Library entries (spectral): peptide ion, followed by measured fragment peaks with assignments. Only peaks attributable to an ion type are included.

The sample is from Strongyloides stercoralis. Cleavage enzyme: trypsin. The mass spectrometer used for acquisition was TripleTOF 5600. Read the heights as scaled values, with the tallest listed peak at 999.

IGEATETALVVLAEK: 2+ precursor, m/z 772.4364
102.055	125	imm(E)
129.103	150	y1-H2O
171.111	137	b2
258.146	204	y2-H2O
276.156	153	y2
284.199	112	ALV internal
300.159	202	b3
347.198	278	y3
371.198	165	b4
454.224	176	b5-H2O
460.276	178	y4
559.351	100	y5
601.288	175	b6
658.417	202	y6
687.377	93	y13^2+
702.335	100	b7
755.353	99	b8-H2O
842.541	250	y8
886.453	148	b9
943.588	999	y9
967.518	112	b10-H2O
985.529	186	b10
1072.629	442	y10
1084.615	137	b11
1173.689	543	y11
1226.715	230	y12-H2O
1244.716	188	y12
1373.756	152	y13
Estimated probability: 99%

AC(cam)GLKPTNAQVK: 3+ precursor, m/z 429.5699
129.102	405	y1-H2O
204.081	142	a2
232.073	218	b2
246.177	39	y2
356.224	60	y3-H2O
374.237	86	y3
405.885	106	y11^3+
413.207	43	b8-NH3^2+
423.900	52	p-NH3^3+
434.747	45	y8-NH3^2+
445.273	108	y4
519.807	43	y10-NH3^2+
559.313	151	y5
599.331	43	y11-H2O^2+
608.316	106	y11^2+
642.367	52	y6-H2O
660.357	105	y6
739.411	52	y7-H2O
740.405	84	y7-NH3
757.420	862	y7
842.424	52	b8
885.508	114	y8
1055.622	999	y10
1198.623	43	y11-NH3
1215.660	342	y11
Estimated probability: 99%

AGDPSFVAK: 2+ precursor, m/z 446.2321
120.080	103	imm(F)
129.064	329	b2
129.101	199	y1-H2O
130.088	117	y1-NH3
147.113	256	y1
200.141	150	y2-H2O
216.098	150	a3
218.150	364	y2
244.092	978	b3
317.220	268	y3
431.233	244	PSFV internal
464.280	140	y4
502.265	257	PSFVA internal
551.314	470	y5
648.375	781	y6
674.313	118	b7
745.358	104	b8
745.389	84	y7-H2O
763.408	999	y7
820.435	551	y8
Estimated probability: 99%